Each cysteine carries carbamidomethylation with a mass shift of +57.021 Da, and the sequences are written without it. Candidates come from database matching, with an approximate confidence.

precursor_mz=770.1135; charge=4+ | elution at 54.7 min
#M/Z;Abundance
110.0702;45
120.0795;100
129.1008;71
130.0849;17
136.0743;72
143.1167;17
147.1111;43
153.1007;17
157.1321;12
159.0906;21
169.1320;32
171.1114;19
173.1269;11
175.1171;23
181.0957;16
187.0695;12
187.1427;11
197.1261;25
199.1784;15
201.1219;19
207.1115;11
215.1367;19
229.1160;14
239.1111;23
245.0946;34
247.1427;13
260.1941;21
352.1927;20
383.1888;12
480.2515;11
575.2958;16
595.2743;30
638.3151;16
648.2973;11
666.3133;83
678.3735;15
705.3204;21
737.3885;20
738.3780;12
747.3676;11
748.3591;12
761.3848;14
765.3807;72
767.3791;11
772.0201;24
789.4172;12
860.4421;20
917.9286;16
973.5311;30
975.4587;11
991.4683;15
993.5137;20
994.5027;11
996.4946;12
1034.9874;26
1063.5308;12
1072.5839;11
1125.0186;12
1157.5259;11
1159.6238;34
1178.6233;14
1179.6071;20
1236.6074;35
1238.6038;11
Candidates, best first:
#1 THLQDAVPM[+15.9949]SFGQEFHGWGFTIADEIK (99%)
Molecular formula: C140H201N35O42S
Theoretical neutral mass: 3076.4389 Da
Bonds covered: 15 of 26
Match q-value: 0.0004
Neutral mass: 3076.425 Da
Peak annotations: y1 at 147.1111 | y2 at 260.1941 | y5 at 575.2958 | y7 at 789.4172 | y9 at 993.5137 | y11 at 1236.6074 | y16(2+) at 917.9286 | y17(2+) at 991.4683 | y18(2+) at 1034.9874 | b2 at 239.1111 | b3 at 352.1927 | b4 at 480.2515 | b5 at 595.2743 | b6 at 666.3133 | b7 at 765.3807 | b7(2+) at 383.1888 | y1-18 at 129.1008 | y1-17 at 130.0849 | b6-18 at 648.2973 | b7-18 at 747.3676 | b7-17 at 748.3591 | a6 at 638.3151 | a7 at 737.3885 | int. AV-28 at 143.1167 | int. VP-28 at 169.1320 | int. AV at 171.1114 | int. DA at 187.0695 | int. TI-28 at 187.1427 | int. VP at 197.1261 | int. TI at 215.1367 | int. PM[+15.9949] at 245.0946 | imm. H at 110.0702 | imm. F at 120.0795 | imm. W at 159.0906

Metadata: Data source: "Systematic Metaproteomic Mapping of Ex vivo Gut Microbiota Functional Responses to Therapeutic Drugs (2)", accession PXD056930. Sample details: organism: human gut metagenome; material: feces (ex vivo cultured gut microbiota). The protease here was trypsin. Run on Orbitrap Exploris 480, fragmented with HCD.